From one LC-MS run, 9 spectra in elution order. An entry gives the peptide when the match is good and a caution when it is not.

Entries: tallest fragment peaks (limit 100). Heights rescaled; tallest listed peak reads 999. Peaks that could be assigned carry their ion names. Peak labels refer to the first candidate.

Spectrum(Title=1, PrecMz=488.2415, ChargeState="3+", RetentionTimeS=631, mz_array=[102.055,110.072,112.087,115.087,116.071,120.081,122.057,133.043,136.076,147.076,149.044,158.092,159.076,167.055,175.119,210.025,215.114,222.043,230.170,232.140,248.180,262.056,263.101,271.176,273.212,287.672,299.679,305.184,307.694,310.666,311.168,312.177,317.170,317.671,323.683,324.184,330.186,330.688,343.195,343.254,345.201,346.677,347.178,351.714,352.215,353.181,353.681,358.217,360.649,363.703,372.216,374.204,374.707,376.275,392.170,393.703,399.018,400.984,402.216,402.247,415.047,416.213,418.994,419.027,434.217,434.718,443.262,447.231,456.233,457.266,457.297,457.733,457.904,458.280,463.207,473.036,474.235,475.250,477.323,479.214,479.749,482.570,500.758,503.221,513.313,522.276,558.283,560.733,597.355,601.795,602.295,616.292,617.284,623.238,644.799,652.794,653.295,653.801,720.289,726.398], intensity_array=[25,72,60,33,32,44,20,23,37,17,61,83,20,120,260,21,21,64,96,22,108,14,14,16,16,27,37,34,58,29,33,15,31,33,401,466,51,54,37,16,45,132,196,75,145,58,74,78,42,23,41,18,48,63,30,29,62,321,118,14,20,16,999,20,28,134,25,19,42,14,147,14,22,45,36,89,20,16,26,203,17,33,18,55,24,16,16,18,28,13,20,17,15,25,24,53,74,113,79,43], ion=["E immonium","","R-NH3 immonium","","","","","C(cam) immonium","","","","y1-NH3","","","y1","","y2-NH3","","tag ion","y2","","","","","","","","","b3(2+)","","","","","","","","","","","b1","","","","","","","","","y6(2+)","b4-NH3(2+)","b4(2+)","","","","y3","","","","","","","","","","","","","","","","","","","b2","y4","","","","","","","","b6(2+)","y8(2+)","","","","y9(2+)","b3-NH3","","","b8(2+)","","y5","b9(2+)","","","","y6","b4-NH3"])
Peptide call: (tmt)-IDREPC(cam)AC(cam)GR (prob. 90%)
Precursor error: +0.5 ppm
Measured neutral mass: 1461.703 Da

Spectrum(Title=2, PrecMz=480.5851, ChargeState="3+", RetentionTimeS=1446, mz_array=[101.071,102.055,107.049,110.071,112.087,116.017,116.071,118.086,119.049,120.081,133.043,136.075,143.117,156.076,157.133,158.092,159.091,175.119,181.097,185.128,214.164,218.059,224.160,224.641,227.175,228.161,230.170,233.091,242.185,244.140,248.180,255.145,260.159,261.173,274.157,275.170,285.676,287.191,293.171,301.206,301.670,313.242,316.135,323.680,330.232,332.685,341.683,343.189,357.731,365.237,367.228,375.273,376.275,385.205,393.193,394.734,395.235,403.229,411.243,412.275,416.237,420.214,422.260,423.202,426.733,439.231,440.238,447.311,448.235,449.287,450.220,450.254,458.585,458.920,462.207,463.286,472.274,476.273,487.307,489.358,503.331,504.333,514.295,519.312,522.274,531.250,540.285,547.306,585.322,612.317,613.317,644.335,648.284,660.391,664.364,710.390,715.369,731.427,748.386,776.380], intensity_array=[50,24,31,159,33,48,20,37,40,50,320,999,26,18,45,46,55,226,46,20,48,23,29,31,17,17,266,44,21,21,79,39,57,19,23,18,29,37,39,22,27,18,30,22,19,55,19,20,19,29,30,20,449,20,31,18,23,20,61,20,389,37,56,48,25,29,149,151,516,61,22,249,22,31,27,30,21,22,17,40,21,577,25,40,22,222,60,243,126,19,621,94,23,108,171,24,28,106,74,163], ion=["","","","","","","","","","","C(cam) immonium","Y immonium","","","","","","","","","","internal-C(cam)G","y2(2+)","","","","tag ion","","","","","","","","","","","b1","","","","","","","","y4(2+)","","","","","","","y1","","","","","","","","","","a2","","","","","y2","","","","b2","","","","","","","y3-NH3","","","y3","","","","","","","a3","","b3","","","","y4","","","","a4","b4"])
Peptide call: (tmt)-GYYYC(cam)GAK(tmt) (prob. 99%)
Precursor error: +1.0 ppm
Measured neutral mass: 1438.733 Da

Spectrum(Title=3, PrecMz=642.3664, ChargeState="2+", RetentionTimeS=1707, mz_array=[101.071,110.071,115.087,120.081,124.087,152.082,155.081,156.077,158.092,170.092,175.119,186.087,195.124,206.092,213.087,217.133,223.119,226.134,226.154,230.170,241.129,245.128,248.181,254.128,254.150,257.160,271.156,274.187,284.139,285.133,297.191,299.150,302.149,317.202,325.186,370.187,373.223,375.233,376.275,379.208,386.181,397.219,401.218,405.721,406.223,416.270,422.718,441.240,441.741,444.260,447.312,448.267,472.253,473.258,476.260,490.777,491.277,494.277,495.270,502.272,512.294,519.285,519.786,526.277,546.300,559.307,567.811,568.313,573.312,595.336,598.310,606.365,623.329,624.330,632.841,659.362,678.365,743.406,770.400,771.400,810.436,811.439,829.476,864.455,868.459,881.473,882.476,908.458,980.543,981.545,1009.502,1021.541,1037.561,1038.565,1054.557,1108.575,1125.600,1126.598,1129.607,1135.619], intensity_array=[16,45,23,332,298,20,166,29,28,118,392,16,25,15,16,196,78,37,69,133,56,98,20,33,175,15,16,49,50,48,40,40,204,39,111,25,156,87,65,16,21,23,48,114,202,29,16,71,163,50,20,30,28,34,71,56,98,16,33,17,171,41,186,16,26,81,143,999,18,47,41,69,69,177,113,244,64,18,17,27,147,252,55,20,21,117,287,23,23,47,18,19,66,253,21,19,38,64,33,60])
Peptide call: not identified
Measured neutral mass: 1282.718 Da

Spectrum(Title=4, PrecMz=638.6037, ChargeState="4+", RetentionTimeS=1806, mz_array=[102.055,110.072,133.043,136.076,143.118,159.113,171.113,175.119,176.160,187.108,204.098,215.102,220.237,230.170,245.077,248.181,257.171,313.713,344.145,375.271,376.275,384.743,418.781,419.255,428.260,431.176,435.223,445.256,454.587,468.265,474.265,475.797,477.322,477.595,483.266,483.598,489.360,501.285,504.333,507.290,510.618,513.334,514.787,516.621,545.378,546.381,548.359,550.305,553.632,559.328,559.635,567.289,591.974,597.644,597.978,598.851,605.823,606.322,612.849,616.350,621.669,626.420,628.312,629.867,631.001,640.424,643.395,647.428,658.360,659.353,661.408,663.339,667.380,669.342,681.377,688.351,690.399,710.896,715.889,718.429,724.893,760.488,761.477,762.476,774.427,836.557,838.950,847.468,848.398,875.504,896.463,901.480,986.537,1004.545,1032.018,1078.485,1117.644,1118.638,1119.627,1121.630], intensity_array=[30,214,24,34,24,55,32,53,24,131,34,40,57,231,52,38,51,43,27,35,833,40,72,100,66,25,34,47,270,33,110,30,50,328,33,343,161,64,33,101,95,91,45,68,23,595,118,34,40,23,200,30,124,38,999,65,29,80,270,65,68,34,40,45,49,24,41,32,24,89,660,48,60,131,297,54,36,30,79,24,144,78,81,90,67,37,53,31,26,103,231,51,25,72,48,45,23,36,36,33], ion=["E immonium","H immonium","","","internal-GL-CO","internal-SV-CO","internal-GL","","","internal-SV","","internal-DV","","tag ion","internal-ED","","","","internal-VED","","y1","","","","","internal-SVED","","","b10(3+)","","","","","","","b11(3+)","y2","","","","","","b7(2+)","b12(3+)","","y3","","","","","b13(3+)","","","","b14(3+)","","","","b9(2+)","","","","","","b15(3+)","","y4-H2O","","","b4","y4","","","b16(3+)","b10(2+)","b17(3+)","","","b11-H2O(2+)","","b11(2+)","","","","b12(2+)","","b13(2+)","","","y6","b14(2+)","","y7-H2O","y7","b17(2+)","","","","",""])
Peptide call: (tmt)-N(deam)LSNNVRPVHSVEDVDGLK(tmt) (prob. 65%); (tmt)-NLSN(deam)NVRPVHSVEDVDGLK(tmt) (prob. 30%)
The site of the modification is ambiguous.
Measured neutral mass: 2550.386 Da

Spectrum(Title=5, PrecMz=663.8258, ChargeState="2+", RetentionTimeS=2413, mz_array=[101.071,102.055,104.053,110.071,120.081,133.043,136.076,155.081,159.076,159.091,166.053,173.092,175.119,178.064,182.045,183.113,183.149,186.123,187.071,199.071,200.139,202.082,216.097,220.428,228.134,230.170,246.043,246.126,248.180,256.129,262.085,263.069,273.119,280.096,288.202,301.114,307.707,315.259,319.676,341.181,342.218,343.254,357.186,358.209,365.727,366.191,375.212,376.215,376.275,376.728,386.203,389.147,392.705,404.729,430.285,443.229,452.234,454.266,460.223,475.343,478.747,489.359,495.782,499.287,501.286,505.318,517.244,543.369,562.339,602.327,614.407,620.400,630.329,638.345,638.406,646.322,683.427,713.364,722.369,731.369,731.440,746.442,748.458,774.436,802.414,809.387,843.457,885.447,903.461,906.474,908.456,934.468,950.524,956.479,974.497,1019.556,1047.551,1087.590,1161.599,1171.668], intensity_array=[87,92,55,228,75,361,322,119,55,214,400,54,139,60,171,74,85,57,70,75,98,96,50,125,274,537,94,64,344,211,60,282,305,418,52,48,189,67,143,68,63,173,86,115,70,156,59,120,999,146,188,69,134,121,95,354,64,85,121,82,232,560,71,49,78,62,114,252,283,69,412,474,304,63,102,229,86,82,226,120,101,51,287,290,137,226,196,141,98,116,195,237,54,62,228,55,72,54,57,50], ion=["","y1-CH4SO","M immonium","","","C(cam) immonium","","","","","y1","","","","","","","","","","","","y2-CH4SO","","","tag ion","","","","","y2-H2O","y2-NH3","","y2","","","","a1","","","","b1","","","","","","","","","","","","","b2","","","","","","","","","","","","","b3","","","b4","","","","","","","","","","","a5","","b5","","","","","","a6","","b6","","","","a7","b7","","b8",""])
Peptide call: (tmt)-ISLAC(cam)C(cam)LNM(ox) (prob. 99%)
Precursor error: +2.0 ppm
Measured neutral mass: 1325.637 Da

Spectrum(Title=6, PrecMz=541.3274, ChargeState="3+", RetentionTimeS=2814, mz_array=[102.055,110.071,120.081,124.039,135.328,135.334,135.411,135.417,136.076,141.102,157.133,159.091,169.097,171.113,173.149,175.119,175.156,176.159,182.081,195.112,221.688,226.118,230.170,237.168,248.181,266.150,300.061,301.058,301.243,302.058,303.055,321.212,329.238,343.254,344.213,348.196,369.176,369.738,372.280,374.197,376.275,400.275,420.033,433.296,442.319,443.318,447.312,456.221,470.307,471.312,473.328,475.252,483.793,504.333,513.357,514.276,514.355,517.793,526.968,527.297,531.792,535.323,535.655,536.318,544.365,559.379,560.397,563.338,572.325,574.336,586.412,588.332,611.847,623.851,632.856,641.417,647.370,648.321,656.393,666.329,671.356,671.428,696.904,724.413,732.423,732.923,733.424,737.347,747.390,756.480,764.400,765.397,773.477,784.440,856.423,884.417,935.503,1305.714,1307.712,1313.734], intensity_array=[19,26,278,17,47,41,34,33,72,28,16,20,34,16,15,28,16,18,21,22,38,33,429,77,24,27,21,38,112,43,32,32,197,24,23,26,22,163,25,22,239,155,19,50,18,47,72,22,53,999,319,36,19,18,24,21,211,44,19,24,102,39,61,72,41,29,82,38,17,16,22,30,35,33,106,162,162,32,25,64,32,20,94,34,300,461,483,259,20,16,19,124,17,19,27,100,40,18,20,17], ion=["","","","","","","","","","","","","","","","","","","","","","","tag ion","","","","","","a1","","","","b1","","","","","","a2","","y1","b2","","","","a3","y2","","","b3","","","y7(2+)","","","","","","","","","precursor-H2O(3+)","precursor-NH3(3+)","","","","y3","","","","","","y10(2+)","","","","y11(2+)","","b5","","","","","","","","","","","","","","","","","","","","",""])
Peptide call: (tmt)-VAAANALAELAK(tmt) + a sodium ion in place of a proton (+21.982 Da) (site open) (prob. 90%)
Measured neutral mass: 1620.960 Da

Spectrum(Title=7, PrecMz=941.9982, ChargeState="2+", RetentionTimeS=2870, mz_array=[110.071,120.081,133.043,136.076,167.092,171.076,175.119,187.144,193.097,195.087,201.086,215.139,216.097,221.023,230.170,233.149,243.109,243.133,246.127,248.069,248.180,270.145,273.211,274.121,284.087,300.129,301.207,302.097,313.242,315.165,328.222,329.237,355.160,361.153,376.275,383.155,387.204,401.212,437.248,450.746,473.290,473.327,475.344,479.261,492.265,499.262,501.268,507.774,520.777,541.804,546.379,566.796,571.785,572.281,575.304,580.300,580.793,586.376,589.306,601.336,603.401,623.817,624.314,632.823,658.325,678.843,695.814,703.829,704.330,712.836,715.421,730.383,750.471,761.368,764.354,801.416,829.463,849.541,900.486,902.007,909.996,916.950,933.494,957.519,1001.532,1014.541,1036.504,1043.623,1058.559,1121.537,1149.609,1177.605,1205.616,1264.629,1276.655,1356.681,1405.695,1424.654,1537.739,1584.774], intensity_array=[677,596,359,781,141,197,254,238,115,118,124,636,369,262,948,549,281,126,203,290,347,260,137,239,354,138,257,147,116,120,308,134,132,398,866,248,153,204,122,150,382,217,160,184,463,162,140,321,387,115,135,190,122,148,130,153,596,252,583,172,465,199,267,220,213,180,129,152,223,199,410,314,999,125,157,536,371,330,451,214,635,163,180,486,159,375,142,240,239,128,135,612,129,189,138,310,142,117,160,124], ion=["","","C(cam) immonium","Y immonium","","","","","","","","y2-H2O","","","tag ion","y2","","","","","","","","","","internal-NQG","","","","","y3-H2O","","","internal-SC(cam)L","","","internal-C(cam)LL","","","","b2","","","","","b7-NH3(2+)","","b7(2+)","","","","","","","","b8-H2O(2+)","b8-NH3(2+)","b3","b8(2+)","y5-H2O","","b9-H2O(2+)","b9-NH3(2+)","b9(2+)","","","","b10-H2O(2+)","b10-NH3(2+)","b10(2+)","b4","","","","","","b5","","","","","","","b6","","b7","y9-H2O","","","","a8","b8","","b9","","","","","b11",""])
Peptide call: DK(tmt)LENQGYSC(cam)LLTL (prob. 99%)
Precursor error: +5.8 ppm
Measured neutral mass: 1881.982 Da

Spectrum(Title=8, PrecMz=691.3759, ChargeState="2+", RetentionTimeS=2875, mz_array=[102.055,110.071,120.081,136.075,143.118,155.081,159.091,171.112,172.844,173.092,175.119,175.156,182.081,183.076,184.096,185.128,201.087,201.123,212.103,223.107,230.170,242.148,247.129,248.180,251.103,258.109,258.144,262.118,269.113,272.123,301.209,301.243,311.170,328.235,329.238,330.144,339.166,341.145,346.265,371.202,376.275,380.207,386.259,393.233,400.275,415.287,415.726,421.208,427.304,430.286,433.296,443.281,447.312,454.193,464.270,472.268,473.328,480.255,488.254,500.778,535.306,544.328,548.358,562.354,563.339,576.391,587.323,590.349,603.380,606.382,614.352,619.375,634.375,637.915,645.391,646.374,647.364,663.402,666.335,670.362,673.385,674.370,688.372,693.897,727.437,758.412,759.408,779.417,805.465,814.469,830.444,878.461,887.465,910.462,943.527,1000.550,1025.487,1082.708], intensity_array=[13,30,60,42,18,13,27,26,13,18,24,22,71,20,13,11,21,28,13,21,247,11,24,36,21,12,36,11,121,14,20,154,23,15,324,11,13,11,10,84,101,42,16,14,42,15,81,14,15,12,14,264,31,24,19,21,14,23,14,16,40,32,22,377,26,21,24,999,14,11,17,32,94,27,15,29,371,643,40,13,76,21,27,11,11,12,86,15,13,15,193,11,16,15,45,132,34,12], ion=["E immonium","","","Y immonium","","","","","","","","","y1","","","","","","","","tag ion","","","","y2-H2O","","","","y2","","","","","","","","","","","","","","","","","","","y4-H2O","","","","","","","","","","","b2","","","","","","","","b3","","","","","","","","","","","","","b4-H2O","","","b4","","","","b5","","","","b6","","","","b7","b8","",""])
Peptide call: (tmt)-EEVTAALGLSY (prob. 90%)
Precursor error: +2.4 ppm
Measured neutral mass: 1380.737 Da

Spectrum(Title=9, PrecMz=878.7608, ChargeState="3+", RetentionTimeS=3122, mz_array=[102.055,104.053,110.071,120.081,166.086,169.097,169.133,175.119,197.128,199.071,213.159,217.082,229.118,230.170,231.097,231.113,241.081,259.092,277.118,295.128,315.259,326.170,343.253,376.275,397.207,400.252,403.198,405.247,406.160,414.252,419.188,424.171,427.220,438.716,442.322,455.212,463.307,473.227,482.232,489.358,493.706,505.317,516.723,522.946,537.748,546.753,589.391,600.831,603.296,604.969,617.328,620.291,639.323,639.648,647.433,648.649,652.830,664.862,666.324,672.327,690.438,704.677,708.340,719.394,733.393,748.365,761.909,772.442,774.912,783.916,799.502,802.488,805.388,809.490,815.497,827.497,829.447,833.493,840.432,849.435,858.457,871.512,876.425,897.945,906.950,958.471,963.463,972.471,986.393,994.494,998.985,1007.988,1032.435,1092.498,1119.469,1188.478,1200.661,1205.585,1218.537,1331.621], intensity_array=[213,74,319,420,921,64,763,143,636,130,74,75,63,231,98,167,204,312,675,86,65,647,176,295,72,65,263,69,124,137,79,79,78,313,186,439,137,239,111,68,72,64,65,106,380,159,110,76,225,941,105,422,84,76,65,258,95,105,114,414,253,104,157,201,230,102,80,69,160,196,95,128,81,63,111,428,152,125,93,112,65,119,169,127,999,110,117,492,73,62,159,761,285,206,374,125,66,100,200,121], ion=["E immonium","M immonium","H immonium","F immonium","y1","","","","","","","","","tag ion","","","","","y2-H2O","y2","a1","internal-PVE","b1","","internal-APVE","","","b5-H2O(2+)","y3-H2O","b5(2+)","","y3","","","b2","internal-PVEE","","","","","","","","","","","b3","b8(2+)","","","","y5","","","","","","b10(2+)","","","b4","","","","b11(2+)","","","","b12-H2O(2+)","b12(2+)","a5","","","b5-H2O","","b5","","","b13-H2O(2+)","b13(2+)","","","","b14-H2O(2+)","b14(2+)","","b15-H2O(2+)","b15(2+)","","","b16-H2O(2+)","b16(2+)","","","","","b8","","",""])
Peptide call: (tmt)-LVFTHPFEAGHTMDMAPVEEF (prob. 99%)
Precursor error: +4.1 ppm
Measured neutral mass: 2633.261 Da

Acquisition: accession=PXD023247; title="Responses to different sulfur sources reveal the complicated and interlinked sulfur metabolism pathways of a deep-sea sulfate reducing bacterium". The sample was obtained from Oceanidesulfovibrio marinus. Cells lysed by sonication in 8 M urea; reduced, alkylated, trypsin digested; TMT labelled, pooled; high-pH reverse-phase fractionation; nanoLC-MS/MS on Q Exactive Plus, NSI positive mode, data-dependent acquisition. Sample details: run type: fraction series; strain: CS1; material: cells. Protease used: trypsin. Instrument: Q Exactive Plus (fragmentation by HCD).